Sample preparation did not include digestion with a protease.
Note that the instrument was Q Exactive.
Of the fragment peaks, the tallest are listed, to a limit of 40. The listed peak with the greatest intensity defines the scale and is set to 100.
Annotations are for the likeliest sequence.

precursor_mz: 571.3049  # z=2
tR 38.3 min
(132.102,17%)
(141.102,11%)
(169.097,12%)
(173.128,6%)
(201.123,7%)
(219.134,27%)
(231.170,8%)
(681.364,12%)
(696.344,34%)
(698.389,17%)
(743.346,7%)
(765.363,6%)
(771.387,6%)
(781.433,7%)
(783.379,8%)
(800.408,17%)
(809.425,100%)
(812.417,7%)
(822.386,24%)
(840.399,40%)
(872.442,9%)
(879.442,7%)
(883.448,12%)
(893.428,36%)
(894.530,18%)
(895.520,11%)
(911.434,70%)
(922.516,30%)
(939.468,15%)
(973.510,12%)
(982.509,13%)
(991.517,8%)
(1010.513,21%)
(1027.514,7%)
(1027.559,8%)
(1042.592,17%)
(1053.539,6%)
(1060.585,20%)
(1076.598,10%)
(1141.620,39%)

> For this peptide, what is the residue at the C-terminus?
Leucine or isoleucine, L/I.

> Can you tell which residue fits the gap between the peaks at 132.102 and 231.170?
The gap comes to 99.068. The residue that fits is valine (V), residue mass 99.068.

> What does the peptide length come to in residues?
It contains 11 residues.

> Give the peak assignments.
132.10: y1+; 231.17: y2+; 973.51: y9+; 169.10: b2+; 696.34: b7+; 783.38: b8+; 911.43: b9+; 1010.51: b10+; 1053.54: y10-NH3+; 765.36: b8-H2O+; 893.43: b9-H2O+; 141.10: a2+; 883.45: a9+; 982.51: a10+

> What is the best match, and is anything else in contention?
APAFAHTSQVL [99%]

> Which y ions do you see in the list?
y1, y2 and y9.

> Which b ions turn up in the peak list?
b2, b7, b8, b9 and b10.